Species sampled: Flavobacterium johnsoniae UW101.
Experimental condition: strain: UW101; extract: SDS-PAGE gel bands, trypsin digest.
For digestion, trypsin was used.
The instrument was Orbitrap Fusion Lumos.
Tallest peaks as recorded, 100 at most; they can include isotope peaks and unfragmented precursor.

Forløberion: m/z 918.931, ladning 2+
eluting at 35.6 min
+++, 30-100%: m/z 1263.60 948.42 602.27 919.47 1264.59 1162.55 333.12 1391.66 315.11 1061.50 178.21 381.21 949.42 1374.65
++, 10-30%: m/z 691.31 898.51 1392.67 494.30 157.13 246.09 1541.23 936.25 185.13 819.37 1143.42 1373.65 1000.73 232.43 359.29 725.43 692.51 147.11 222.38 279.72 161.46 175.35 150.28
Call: MNSLQTTIEQAW(ox)ENR
Match probability: 70%
Assignments: y5 = 691.31, y6 = 819.37, y7 = 948.42, y8 = 1061.50, y9 = 1162.55, y10 = 1263.60, y11 = 1391.66, b2 = 246.09, b3 = 333.12, y4-H2O = 602.27, y11-H2O = 1373.65, b3-H2O = 315.11, y7 M+1 = 949.42, y10 M+1 = 1264.59, y11-H2O M+1 = 1374.65, y11 M+1 = 1392.67